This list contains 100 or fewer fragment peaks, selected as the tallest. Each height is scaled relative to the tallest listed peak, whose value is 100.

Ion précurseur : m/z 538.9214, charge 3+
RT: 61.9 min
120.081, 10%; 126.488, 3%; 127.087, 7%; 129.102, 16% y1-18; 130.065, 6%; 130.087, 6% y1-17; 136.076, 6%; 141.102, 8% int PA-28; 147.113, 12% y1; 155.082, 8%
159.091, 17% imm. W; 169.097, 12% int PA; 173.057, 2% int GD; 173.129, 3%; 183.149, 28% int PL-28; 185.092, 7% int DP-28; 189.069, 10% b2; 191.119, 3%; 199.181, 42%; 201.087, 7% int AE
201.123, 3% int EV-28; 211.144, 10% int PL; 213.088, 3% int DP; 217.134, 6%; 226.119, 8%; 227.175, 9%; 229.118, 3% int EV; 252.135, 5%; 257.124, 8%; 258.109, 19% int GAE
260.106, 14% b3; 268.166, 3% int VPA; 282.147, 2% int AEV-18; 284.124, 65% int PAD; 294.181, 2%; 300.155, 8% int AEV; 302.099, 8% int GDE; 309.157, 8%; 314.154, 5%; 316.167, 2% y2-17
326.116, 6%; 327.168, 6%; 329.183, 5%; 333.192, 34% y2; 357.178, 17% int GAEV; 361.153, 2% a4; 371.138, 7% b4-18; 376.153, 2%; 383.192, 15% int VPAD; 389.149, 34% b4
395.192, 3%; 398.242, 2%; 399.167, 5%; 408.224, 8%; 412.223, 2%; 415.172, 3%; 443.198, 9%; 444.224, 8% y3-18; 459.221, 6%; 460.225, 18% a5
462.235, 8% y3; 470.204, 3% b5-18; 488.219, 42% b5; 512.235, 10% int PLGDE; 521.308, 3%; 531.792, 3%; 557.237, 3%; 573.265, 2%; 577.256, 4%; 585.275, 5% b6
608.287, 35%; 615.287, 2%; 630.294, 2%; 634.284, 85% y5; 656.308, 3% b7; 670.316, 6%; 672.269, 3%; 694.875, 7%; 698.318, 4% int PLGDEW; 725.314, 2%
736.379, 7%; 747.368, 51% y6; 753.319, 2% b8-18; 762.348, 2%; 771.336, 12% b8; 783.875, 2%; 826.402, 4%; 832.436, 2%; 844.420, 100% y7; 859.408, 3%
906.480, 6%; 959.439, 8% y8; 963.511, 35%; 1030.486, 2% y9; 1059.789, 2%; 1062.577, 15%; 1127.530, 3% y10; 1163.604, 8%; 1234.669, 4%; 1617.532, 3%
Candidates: {"MGAEVPADPLGDEWK": 0.99}
PTMs: none
Calculated mass: 1613.7396 Da
Explained intensity: 67%
Backbone bonds with an ion: 12 of 14
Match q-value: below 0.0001
Protein: 40S ribosomal protein S6 (SMACR_06262, A0A8S8ZJN1)
Residues: 13-27
Protein's organism: Sordaria macrospora
Specificity: one end was not made by the enzyme
Stretches of unproven order: M1-G2, G11-D12

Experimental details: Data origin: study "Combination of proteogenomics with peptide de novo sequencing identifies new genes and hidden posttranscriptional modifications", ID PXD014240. The biological material was derived from Sordaria macrospora. Conditions of this sample: strain: R19027 (wild type); genotype: wild type; genome: PRJNA391581; material: mycelium; time: 7 days; medium: BMM liquid medium; method: trypsin digestion, pH 8. Digestion was done with trypsin.